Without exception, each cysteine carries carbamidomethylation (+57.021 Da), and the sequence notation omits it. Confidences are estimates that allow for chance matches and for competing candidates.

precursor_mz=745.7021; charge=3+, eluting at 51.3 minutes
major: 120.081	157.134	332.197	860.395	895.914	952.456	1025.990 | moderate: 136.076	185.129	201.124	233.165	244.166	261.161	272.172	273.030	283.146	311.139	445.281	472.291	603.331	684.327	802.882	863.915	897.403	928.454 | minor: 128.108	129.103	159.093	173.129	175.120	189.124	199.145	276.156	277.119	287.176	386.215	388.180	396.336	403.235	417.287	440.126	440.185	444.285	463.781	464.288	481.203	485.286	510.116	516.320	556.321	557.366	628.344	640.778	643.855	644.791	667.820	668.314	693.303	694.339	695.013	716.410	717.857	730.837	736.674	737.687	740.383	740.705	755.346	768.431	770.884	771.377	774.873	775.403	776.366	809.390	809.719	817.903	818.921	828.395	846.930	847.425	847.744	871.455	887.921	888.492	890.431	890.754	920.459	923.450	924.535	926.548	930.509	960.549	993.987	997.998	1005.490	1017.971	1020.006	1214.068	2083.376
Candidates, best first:
- AIFLADGNVFTTGFSRM(ox)SER (0.90)
Mods: oxidation on M17 | Molecular formula: C98H151N27O31S | Monoisotopic mass: 2234.0790 Da | Precursor error: +2.4 ppm | Intensity explained: 56% | Protein's organism: Homo sapiens | Measured neutral mass: 2234.084 Da
What each peak is: 120.081 imm F, 157.134 a2, 175.120 y1, 185.129 b2, 233.165 internal IF-28, 261.161 internal IF, 332.197 b3, 417.287 a4, 445.281 b4, 516.320 b5, 667.820 y11^2+, 684.327 y18^3+, 694.339 y5, 770.884 y14-64^2+, 802.882 y14^2+, 828.395 y15-64^2+, 860.395 y15^2+, 863.915 y16-64^2+, 895.914 y16^2+, 920.459 y17-64^2+, 952.456 y17^2+, 993.987 y18-64^2+, 1025.990 y18^2+

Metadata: The sample material stems from Homo sapiens. The digest was prepared with trypsin. Which fragmentation method? HCD.